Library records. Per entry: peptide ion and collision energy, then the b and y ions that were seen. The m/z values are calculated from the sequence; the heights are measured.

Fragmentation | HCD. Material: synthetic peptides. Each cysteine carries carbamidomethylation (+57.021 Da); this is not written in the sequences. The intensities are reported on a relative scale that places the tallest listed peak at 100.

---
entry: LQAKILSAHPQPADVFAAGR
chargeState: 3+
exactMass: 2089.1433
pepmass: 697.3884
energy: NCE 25
mzs: [175.119,242.150,313.187,374.215,441.282,452.238,481.793,521.283,530.319,554.366,564.793,594.348,620.352,633.323,667.450,668.841,678.393,712.357,735.378,735.907,754.482,768.900,785.441,806.416,825.442,825.519,889.489,894.494,903.468,962.578,1031.527,1128.580,1187.690,1265.639]
intensities: [2,100,17,4,4,8,12,4,2,9,71,46,9,7,5,3,3,11,2,7,1,32,2,2,41,5,27,2,77,42,3,18,2,2]
ion: ["y1","b2","b3","y4","b4","y9++","b9++","y5","b10++","b5","y11++","b11++","y6","y12++","b6","y13++","b13++","y14++","y7","b14++","b7","y15++","b15++","y8","y16++","b8","y17++","b17++","y9","b9","y10","y11","b11","y12"]

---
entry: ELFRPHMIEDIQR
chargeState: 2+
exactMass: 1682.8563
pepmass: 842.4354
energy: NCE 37
mzs: [175.119,243.134,303.178,416.262,456.231,531.289,546.303,634.808,780.415,904.456,1041.515,1138.567,1268.609]
intensities: [67,20,15,100,15,14,33,22,17,28,18,57,53]
ion: ["y1","b2","y2","y3","b7++","y4","b4","b10++","b6","y7","y8","y9","b10"]

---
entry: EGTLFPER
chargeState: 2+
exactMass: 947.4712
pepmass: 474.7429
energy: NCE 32
mzs: [175.119,187.071,274.645,288.119,304.162,401.214,548.283,661.367,762.414,819.436]
intensities: [20,4,3,6,3,100,63,16,4,3]
ion: ["y1","b2","y4++","b3","y2","y3","y4","y5","y6","y7"]

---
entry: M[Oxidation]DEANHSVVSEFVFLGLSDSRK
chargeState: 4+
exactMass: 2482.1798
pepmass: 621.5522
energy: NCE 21
mzs: [147.113,263.070,357.629,381.709,390.246,392.112,401.145,438.251,450.679,495.596,500.214,511.785,528.619,561.319,592.305,634.854,674.353,681.785,698.032,699.375,731.319,741.046,742.891,762.410,779.389,792.425,804.854,841.959,885.475]
intensities: [6,19,14,6,5,13,38,6,30,10,14,11,16,18,16,41,15,14,32,28,15,43,100,23,32,79,8,23,15]
ion: ["y1","b2","b6++","y7++","y3","b3","b7++","y8++","b8++","y13+++","b9++","y9++","y14+++","y10++","y5","y11++","y18+++","b12++","y19+++","y12++","b13++","y20+++","y13++","y7","y21+++","y14++","b14++","y15++","y16++"]

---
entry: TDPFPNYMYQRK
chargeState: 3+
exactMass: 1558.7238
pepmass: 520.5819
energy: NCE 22
mzs: [147.113,217.082,297.672,303.214,314.135,363.192,431.272,444.723,461.203,501.745,550.271,594.336,623.805,672.332,707.316,725.376,729.845,835.362,888.440,1002.483,1099.535]
intensities: [1,30,1,1,1,1,1,1,1,1,35,1,7,100,1,1,2,1,1,1,3]
ion: ["y1","b2","y4++","y2","b3","y5++","y3","y6++","b4","y7++","y8++","y4","y9++","y10++","b11++","y5","y11++","b7","y6","y7","y8"]

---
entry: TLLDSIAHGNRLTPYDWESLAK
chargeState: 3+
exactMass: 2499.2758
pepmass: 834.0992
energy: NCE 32
mzs: [147.113,215.139,218.150,418.266,825.418,884.455,893.947,929.466,977.495,1029.524,1085.532,1087.037,1108.531,1143.579]
intensities: [70,100,32,28,42,20,37,44,19,26,24,54,39,42]
ion: ["y1","b2","y2","y4","y14++","b16++","y15++","y16++","b17++","y18++","b19++","y19++","y9","y20++"]

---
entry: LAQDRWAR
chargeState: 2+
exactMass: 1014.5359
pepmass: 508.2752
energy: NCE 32
mzs: [175.119,185.128,246.156,294.672,313.187,352.185,416.215,428.214,432.235,451.733,584.315,588.336,703.363,770.394,841.432]
intensities: [92,22,7,100,3,7,7,4,19,19,13,6,8,11,33]
ion: ["y1","b2","y2","y4++","b3","y5++","y6++","b4","y3","y7++","b5","y4","y5","b6","b7"]

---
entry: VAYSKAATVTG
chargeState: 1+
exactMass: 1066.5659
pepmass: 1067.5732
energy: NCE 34
mzs: [171.113,177.087,334.176,421.208,549.303,620.340,647.372,691.377,734.404,792.425,891.493,992.541]
intensities: [30,3,43,43,33,100,14,52,9,29,18,4]
ion: ["b2","y2","b3","b4","b5","b6","y7","b7","y8","b8","b9","b10"]